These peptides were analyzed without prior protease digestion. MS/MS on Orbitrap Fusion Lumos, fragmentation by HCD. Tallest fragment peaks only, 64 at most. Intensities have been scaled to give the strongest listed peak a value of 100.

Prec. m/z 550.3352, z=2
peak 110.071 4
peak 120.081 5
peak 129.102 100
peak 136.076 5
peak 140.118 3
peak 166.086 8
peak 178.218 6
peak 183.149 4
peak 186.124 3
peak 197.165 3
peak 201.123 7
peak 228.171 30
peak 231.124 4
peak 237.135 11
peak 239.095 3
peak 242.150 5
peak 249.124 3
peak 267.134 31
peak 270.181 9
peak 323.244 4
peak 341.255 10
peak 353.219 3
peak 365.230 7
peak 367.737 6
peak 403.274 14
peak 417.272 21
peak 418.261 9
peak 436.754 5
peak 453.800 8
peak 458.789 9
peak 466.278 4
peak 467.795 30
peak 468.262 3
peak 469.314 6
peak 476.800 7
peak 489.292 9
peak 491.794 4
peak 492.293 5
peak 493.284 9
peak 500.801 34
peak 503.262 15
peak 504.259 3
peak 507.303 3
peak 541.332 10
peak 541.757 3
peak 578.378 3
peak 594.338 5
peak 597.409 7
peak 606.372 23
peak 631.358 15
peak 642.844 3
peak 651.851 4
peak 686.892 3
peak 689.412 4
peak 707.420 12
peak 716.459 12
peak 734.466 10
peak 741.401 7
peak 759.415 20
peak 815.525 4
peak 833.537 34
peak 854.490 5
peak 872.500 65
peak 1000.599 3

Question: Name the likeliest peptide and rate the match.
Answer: VKIQKHVTF
Reliability: 99%

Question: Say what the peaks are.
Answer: 110.071 [H immonium]; 120.081 [F immonium]; 166.086 [y1]; 201.123 [internal VT]; 228.171 [b2]; 237.135 [internal HV]; 242.150 [internal IQ]; 249.124 [y2-H2O]; 267.134 [y2]; 323.244 [b3-H2O]; 341.255 [b3]; 365.230 [internal KHV]; 367.737 [b6²⁺]; 417.272 [b7²⁺]; 436.754 [y7²⁺]; 458.789 [b8-H2O²⁺]; 466.278 [internal KHVT]; 467.795 [b8²⁺]; 469.314 [b4]; 491.794 [y8-H2O²⁺]; 492.293 [y8-H2O²⁺+i]; 500.801 [y8²⁺]; 503.262 [y4]; 507.303 [internal IQKH]; 541.332 [prec-H2O²⁺]; 597.409 [b5]; 631.358 [y5]; 716.459 [b6-H2O]; 734.466 [b6]; 741.401 [y6-H2O]; 759.415 [y6]; 815.525 [b7-H2O]; 833.537 [b7]; 854.490 [y7-H2O]; 872.500 [y7]; 1000.599 [y8]

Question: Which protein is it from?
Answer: Tryptophan--tRNA ligase, cytoplasmic (WARS1, P23381), residues 252 to 260.

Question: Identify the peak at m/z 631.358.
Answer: The identity of the m/z 631.358 peak is y5: the last 5 residues (KHVTF), charge 1+.

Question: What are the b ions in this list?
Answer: b2, b3, b4, b5, b6, b7 and b8.